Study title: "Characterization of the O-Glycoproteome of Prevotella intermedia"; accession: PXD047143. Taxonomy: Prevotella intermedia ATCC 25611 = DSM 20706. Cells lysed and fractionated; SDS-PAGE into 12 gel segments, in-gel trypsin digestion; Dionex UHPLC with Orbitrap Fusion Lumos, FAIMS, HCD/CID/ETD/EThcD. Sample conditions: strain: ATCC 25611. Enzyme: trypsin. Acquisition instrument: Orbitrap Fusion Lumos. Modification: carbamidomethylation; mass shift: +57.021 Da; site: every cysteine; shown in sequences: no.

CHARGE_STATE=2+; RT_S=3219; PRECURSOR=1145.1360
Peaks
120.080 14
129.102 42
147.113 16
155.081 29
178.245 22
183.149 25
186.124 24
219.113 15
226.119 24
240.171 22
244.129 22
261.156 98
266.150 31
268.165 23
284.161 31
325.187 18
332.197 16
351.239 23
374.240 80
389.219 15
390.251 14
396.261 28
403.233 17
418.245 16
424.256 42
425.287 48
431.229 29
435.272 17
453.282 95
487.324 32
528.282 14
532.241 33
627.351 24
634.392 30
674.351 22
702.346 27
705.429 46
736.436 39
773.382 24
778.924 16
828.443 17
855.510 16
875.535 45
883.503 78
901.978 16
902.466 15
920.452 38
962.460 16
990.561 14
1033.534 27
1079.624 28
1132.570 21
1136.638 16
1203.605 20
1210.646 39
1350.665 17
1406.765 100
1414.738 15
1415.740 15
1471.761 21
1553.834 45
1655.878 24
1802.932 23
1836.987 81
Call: GKGPIPSVFPVGYDGIAFIINK
ID confidence: 0.99
Could also be: none close
Formula: C110H169N25O28
Monoisotopic mass: 2288.2569 Da
Matched intensity: 77%
Cleavages seen: 15 of 21
Observed mass: 2288.257 Da
Residues whose order the peaks leave open: G1-K2, G3-I5, P6-V8, P10-V11
Fragment assignments: 120.080: F immonium, 129.102: y(1)-H2O, 147.113: y(1), 155.081: GP internal, 186.124: b(2), 219.113: AF internal, 226.119: b(3)-NH3, 244.129: y(2)-NH3, 261.156: y(2), 266.150: PSV-H2O internal, 268.165: GPI internal, 284.161: PSV internal, 332.197: IAF internal, 374.240: y(3), 389.219: GIAF internal, 396.261: KGPI internal, 425.287: a(5), 431.229: PSVF internal, 435.272: b(5)-H2O, 453.282: b(5), 487.324: y(4), 528.282: PSVFP internal, 532.241: PVGYD internal, 627.351: PSVFPV internal, 634.392: y(5), 705.429: y(6), 736.436: b(8), 828.443: b(17) 2+, 855.510: a(9), 875.535: y(8), 883.503: b(9), 901.978: b(18) 2+, 990.561: y(9), 1079.624: b(11), 1136.638: b(12), 1210.646: y(11), 1406.765: y(13), 1414.738: b(14), 1415.740: b(14) M+1, 1471.761: b(15), 1553.834: y(14), 1655.878: b(17), 1802.932: b(18), 1836.987: y(17)